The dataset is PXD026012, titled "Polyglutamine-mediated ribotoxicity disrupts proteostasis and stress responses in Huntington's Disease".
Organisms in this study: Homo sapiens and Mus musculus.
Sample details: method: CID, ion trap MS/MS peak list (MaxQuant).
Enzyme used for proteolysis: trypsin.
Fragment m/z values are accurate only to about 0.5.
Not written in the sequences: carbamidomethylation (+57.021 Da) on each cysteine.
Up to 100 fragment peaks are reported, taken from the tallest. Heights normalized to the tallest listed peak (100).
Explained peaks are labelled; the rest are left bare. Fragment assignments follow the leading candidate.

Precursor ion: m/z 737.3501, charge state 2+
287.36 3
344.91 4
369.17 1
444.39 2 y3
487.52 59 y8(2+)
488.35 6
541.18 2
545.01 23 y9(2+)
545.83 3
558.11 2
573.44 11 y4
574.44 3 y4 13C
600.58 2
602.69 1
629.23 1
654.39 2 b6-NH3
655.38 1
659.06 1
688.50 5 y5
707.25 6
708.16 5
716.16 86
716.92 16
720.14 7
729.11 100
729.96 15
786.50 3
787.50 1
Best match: [Carbamyl]-NLDDGIDDERLR (0.85)
Mods: carbamylation on the N-terminus | Molecular formula: C58H96N20O25 | Monoisotopic mass: 1472.6855 Da | Error: +0.1 ppm | Share of listed intensity explained: 28% | Bond coverage: 5 of 11 | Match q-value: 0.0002 | Order not shown by the fragments: N1-D3, G5-D7, R10-R12